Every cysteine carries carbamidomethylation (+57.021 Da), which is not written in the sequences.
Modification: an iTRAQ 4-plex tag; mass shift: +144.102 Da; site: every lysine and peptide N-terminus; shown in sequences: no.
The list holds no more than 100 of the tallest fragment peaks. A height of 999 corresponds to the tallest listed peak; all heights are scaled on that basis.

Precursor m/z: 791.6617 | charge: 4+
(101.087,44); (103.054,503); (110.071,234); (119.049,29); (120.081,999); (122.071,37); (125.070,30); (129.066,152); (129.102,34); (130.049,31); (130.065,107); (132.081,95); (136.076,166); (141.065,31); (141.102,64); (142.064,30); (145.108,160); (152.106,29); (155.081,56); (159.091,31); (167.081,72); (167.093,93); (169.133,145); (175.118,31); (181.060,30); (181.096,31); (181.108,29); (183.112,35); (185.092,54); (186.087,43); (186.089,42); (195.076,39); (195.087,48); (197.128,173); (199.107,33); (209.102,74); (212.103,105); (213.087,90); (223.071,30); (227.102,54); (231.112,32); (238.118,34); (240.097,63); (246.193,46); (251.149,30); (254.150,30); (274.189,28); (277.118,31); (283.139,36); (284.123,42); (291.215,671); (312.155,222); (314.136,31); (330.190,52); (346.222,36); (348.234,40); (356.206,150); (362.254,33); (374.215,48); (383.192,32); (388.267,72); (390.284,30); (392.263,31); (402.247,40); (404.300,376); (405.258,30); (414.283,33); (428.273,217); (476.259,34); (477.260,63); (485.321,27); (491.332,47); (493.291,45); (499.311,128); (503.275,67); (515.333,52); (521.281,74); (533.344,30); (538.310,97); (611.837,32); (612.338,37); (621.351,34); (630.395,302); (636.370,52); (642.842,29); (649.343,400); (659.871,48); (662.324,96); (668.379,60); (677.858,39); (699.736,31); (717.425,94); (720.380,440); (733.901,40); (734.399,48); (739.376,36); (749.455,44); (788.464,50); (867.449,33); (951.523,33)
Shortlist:
#1 AGTFQAFEQFGQQLLAHGHYASPEIK, 0.99
PTMs: only the fixed ones; Monoisotopic mass: 3162.6131 Da; Error: +1.5 ppm; Explained intensity: 56%; Cleavages seen: 13 of 25; Protein's organism: Homo sapiens; Precursor neutral mass: 3162.618 Da; Residues whose order the peaks leave open: A1-T3, E8-L14, L15-H19
Ions assigned:
120.08  imm(F)
291.22  y1+
720.38  b6+
649.34  b5+
404.30  y2+
630.40  y4+
110.07  imm(H)
136.08  imm(Y)
145.11  tag ion
356.21  b3-H2O+
717.43  y5+
167.09  int HG-CO
209.10  int AH
521.28  b4+
167.08  int SP-H2O
503.28  b4-H2O+
185.09  int SP
227.10  int PE
515.33  y3-H2O+
788.46  y6+
374.22  b3+
195.09  int HG
734.40  y12++ isotope
493.29  a4+
186.09  int GQ
733.90  y12++
346.22  a3+
621.35  a5+
199.11  int PE-CO
867.45  b7+
951.52  y7+
277.12  int FE
314.14  int SPE
533.34  y3+
181.11  int AH-CO
274.19  y1-NH3+

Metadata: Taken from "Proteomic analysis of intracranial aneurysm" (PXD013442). Sample organism: Homo sapiens. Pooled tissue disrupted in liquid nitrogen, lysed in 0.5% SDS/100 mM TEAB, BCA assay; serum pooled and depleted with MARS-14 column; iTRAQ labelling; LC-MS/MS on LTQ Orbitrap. Proteolysis was carried out with trypsin. Mass spectrometer LTQ Orbitrap, fragmentation HCD.